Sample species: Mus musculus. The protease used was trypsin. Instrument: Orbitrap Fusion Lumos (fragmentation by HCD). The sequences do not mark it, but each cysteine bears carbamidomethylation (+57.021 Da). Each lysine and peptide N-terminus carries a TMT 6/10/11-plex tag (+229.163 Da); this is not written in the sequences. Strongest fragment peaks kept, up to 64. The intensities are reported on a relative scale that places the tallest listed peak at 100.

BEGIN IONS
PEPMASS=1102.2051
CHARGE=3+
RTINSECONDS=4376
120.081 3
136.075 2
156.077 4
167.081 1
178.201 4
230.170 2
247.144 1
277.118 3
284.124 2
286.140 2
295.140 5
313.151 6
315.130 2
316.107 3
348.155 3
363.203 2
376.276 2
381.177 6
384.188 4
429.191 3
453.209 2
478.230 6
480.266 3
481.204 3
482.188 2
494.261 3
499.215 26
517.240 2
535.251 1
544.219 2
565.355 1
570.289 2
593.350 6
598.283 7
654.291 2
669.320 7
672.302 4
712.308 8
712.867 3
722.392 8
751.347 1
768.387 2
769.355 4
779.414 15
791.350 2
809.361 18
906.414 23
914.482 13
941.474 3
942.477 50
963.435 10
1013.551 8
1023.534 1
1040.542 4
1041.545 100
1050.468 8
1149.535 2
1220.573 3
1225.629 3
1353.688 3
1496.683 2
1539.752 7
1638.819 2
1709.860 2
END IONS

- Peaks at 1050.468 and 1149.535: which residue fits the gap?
  gap=99.067; residue=valine (V); residue mass=99.068

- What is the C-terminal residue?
  The residue is histidine (H).

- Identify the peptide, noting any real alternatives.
  SYIEGYVPSQADVAVFEAVSGPPPADLCH (confidence 99%)

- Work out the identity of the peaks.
  120.08 (imm(F)) | 136.08 (imm(Y)) | 156.08 (y1) | 230.17 (intact tag) | 247.14 (int(VF)) | 277.12 (int(FE)) | 284.12 (int(PAD)) | 286.14 (int(ADV)) | 295.14 (int(PSQ-H2O)) | 313.15 (int(PSQ)) | 315.13 (int(QAD)) | 316.11 (y2) | 348.16 (int(FEA)) | 363.20 (int(PPPA)) | 381.18 (int(PPAD)) | 384.19 (int(PSQA)) | 429.19 (y3) | 478.23 (int(PPPAD)) | 480.27 (b2) | 494.26 (int(PPADL)) | 499.22 (int(PSQAD)) | 544.22 (y4) | 565.36 (a3) | 593.35 (b3) | 598.28 (int(PSQADV)) | 654.29 (int(PPADLC)) | 712.31 (y6) | 722.39 (b4) | 779.41 (b5) | 791.35 (y7-H2O) | 809.36 (y7) | 906.41 (y8) | 914.48 (a6) | 942.48 (b6) | 963.44 (y9) | 1013.55 (a7) | 1023.53 (b7-H2O) | 1041.55 (b7) | 1050.47 (y10) | 1149.54 (y11) | 1220.57 (y12) | 1225.63 (b9) | 1353.69 (b10) | 1496.68 (y14) | 1539.75 (b12) | 1638.82 (b13) | 1709.86 (b14)

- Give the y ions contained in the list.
  y1, y2, y3, y4, y6, y7, y8, y9, y10, y11, y12 and y14.

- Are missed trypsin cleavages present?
  Zero.